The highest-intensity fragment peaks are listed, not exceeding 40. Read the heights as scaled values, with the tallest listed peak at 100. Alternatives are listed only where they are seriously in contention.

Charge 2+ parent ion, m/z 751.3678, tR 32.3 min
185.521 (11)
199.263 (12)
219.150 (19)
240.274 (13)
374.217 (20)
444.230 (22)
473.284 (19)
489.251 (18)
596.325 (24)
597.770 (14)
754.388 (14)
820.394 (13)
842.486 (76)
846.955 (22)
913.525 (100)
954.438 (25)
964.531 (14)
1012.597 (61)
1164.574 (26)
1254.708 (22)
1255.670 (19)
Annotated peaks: 1164.574 is b11, 954.438 is b9, 596.325 is b6
Assignment: LDRGPGNEDPITFA (low, 60%); none of these (low, 40%)
Precursor neutral mass: 1500.721 Da

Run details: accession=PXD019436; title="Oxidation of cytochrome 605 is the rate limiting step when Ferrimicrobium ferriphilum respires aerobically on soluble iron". Origin (species): Ferrimicrobium acidiphilum DSM 19497. Experimental condition: strain: DSM 19497; material: cells. The digest was prepared with trypsin. Data were collected with HCD fragmentation on Orbitrap Fusion.